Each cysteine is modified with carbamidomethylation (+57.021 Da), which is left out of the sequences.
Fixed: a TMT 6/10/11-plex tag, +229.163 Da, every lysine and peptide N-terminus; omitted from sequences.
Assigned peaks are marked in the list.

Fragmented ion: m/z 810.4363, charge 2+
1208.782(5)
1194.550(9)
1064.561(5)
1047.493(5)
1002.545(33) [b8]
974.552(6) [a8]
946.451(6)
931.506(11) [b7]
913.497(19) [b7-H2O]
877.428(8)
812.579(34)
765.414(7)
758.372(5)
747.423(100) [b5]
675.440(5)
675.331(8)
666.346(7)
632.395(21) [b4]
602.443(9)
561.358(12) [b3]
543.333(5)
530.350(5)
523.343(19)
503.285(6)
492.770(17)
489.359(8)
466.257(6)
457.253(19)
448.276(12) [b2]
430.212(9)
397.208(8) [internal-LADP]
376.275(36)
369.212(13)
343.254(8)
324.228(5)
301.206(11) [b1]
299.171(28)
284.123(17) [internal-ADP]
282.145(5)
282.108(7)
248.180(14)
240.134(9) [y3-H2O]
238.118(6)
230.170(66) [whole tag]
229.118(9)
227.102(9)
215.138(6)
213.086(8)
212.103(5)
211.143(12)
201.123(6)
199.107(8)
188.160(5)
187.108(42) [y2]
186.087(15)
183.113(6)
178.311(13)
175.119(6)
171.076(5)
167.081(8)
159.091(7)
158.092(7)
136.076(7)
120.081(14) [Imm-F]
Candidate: AFLADPSAFAAAAPA
Est. probability: 0.99
Alternative assignments: none
Mods: only the fixed ones
Share of listed intensity explained: 45%
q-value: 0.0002
Protein match: Large ribosomal subunit protein uL10 (Rplp0, P14869)
Protein's organism: Mus musculus

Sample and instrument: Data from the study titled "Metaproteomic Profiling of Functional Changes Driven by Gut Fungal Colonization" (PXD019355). Origin (species): Mus musculus. Jejunal tissue lysed by bead-beating, trypsin digested, TMT 6-plex labelled, C18 nanoLC 120 min gradient, Orbitrap Fusion Lumos with MS2 and MS3 (SPS) acquisition. Sample conditions: material: jejunal tissue. Digest: trypsin. Acquired on Orbitrap Fusion Lumos with HCD.